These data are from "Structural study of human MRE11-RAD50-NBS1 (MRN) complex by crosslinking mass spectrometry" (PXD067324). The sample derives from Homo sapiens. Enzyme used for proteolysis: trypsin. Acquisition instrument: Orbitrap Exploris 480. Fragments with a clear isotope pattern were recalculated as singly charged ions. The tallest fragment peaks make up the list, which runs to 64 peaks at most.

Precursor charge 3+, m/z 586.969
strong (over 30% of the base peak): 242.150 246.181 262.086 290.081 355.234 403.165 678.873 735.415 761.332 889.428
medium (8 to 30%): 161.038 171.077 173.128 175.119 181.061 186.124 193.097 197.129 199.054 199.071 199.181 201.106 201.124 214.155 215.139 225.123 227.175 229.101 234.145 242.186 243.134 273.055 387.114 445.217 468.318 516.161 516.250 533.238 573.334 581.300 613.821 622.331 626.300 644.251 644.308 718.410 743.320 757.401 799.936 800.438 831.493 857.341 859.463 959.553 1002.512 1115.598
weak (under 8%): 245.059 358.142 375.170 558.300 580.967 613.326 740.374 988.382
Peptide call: C[Carbamidomethyl]EILQLLKPM[Oxidation]C[Carbamidomethyl]E[Dehydrated]VK, probability 80% or C[Carbamidomethyl]EILQLLKP[Oxidation]MC[Carbamidomethyl]E[Dehydrated]VK, probability 5%
The peaks do not settle the modification site.
Protein match: Serine-protein kinase ATM (ATM, Q13315); Precursor neutral mass: 1757.885 Da
Interpreted peaks (best match):
246.181 → y2
761.332 → y6
889.428 → y7
445.217 → y7^2
1002.512 → y8
1115.598 → y9
558.300 → y9^2
622.331 → y10^2
678.873 → y11^2
735.415 → y12^2
799.936 → y13^2
290.081 → b2
403.165 → b3
516.250 → b4
644.308 → b5
743.320 → y6-H2O
613.821 → y10-NH3^2
626.300 → b5-H2O
262.086 → a2
375.170 → a3
580.967 → p-H2O^3
581.300 → p-NH3^3
199.181 → internal IL-CO
214.155 → internal LQ-CO
215.139 → internal EI-CO
225.123 → internal EI-H2O
227.175 → internal IL
242.150 → internal LQ
242.186 → internal LK
243.134 → internal EI
355.234 → internal ILQ
468.318 → internal ILQL
516.161 → internal PM[Oxidation]C[Carbamidomethyl]E[Dehydrated]
800.438 → y13^2 iso1